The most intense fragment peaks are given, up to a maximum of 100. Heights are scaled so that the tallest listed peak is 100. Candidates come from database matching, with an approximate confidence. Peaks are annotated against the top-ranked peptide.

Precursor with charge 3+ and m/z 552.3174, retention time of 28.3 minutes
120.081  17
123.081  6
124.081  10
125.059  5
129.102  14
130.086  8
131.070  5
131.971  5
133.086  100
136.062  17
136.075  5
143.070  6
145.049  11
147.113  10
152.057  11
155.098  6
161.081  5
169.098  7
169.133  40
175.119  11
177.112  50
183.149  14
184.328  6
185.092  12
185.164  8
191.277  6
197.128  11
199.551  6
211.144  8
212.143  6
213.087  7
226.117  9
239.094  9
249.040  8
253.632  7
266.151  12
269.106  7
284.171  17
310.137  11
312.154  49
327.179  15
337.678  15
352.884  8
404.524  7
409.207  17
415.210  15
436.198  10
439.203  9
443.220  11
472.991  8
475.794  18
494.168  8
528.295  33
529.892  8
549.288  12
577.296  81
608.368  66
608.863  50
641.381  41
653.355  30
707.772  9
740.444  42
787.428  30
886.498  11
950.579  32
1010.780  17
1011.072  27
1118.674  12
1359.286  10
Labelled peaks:
| m/z | ion |
|---|---|
| 147.113 | y1 |
| 284.171 | y2 |
| 415.210 | y3 |
| 528.295 | y4 |
| 641.381 | y5 |
| 740.444 | y6 |
| 950.579 | y8 |
| 475.794 | y8^2 |
| 1118.674 | y10 |
| 608.368 | y11^2 |
| 226.117 | b3 |
| 129.102 | y1-H2O |
| 130.086 | y1-NH3 |
| 266.151 | internal PPA |
| 310.137 | internal DPP |
| 312.154 | internal PVD |
| 409.207 | internal PVDP |
| 577.296 | internal PVDPPA |
Suggested sequence: GAPVDPPAPLVLIMHK [99%]
Mods: none
Elemental formula: C77H127N19O19S
Monoisotopic mass: 1653.9276 Da
Mass error: +1.7 ppm
Matched intensity: 40%
Bonds covered: 10 of 15
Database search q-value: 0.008
Protein's organism: Caulobacter vibrioides
Neutral mass: 1653.930 Da

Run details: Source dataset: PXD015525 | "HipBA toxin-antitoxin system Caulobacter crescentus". The material is from Caulobacter vibrioides NA1000. Sample details: strain: NA1000; material: cells; genotype: wild type; time: exponential phase; medium: PYE; extract: SCX fraction, IMAC phosphopeptide enrichment. Proteolysis was carried out with trypsin. Tandem mass spectra were obtained on Q Exactive by means of HCD fragmentation.